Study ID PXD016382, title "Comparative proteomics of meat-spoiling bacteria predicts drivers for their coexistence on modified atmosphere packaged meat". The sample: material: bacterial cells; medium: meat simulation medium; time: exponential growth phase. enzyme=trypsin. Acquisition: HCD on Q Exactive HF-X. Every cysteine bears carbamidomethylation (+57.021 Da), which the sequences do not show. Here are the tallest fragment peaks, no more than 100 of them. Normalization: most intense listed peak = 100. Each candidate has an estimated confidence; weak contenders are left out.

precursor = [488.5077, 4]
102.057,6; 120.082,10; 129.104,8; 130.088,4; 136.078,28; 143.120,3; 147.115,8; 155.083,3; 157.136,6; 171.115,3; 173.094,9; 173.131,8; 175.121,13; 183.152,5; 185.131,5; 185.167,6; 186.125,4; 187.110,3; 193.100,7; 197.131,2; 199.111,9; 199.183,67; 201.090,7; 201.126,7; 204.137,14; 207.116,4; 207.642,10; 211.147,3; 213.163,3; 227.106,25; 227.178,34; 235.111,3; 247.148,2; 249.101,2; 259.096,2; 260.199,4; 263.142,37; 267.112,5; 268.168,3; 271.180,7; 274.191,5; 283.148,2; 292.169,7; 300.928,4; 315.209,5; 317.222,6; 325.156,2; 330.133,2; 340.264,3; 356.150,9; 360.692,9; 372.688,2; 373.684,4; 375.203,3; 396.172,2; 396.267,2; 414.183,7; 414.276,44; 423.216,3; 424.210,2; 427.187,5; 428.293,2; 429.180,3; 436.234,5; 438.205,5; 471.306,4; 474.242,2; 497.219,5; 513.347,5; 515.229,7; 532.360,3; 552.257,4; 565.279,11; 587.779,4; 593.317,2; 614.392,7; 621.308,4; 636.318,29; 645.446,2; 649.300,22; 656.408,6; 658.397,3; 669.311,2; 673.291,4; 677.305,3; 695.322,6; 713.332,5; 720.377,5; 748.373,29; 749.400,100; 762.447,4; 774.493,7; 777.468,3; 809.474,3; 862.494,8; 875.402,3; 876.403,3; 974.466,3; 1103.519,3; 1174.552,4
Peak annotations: y1 = 147.115, y2 = 204.137, y3 = 317.222, y4 = 414.276, y4(2+) = 207.642, y5 = 513.347, y6 = 614.392, y7 = 777.468, b2 = 235.111, b5 = 649.300, b5(2+) = 325.156, b6 = 748.373, b7(2+) = 423.216, b8 = 974.466, b9 = 1103.519, b9(2+) = 552.257, b10 = 1174.552, b10(2+) = 587.779, b11(2+) = 669.311, y1-18 = 129.104, y1-17 = 130.088, y2-18 = 186.125, y2-17 = 187.110, y4-18 = 396.267, y11-18(2+) = 593.317, a2 = 207.116, a5 = 621.308, a6 = 720.377, internal PLG = 268.168, internal EEA = 330.133, internal PEE = 356.150, internal PEEA = 427.187, imm(E) = 102.057, imm(F) = 120.082, imm(Y) = 136.078
Candidates, best first:
- SFREEVPEEAYTVPLGK, confident
Elemental formula: C88H135N21O29
Explained intensity: 33%
Species: Carnobacterium maltaromaticum